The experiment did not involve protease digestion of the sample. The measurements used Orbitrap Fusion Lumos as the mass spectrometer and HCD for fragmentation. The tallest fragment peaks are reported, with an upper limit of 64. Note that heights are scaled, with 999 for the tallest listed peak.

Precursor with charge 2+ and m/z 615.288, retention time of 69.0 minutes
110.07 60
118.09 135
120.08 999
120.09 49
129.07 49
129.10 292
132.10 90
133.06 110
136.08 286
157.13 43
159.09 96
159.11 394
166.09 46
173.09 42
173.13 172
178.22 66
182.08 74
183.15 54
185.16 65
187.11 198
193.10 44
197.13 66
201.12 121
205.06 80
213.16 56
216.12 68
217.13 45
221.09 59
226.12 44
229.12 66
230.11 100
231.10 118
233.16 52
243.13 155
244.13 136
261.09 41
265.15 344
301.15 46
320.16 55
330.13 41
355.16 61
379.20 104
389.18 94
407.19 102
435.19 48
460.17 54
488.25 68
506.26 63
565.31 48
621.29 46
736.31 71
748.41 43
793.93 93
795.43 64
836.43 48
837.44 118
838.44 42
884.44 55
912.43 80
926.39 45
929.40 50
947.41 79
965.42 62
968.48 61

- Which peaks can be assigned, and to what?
  118.09 y1 | 120.08 F immonium | 136.08 Y immonium | 159.11 a2 | 187.11 b2 | 193.10 internal GY-CO | 221.09 internal GY | 226.12 b3-H2O | 230.11 internal TQ | 244.13 b3 | 265.15 y2 | 320.16 internal VGY | 330.13 internal VDD | 379.20 a4 | 389.18 b4-H2O | 407.19 b4 | 435.19 internal GYVD | 460.17 internal DDTQ | 488.25 b5-H2O | 506.26 b5 | 621.29 b6 | 736.31 b7 | 947.41 b9-H2O | 965.42 b9

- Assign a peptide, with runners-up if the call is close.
  SVGYVDDTQFV
Probability correct: 99%

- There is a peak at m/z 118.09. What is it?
  m/z 118.09 is assigned as y1, that is, the last residue (V), charge 1+.

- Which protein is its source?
  HLA class I histocompatibility antigen, B alpha chain (HLA-B, P01889), residues 48 to 58 (other genes whose proteins hold it: 3).